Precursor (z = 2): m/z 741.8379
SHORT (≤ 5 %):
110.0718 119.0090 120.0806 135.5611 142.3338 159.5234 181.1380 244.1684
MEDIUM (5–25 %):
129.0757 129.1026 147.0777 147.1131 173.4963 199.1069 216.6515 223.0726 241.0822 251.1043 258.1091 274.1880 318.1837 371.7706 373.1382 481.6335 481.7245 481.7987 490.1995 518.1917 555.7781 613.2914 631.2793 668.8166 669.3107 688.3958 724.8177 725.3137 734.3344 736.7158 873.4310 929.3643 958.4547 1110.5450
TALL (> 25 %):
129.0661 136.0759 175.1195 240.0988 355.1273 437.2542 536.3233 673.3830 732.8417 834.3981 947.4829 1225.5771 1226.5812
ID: EQDYLC[Carboxymethyl]HVYVR
Probability correct: 0.99
Modifications: carboxymethylation on C6
Calculated mass: 1481.6609 Da
Intensity explained: 71%
Cleavages seen: 9 of 10
From protein: Synaptobrevin homolog YKT6 (YKT6, O15498)
Protein positions: 61-71
Interpreted peaks: 110.07 is imm. H, 136.08 is imm. Y, 175.12 is y1, 240.10 is b2-H2O, 241.08 is b2-NH3, 258.11 is b2, 274.19 is y2, 355.13 is b3-H2O, 373.14 is b3, 437.25 is y3, 518.19 is b4-H2O, 536.32 is y4, 555.78 is y8²⁺, 613.29 is y9²⁺, 631.28 is b5-H2O, 673.38 is y5, 732.84 is prec-H2O²⁺, 834.40 is y6, 947.48 is y7, 1110.55 is y8, 1225.58 is y9, 1226.58 is y9 iso1

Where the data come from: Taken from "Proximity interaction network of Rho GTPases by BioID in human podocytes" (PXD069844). The specimen is from Homo sapiens. BioID proximity labelling in immortalized human podocytes with BirA-tagged RhoA, Rac1 and Cdc42 baits. Baits cover wild-type, nucleotide-free and constitutively active forms to map interactors of each nucleotide state. The proteins underwent trypsin digestion. Acquisition was done on Orbitrap Fusion.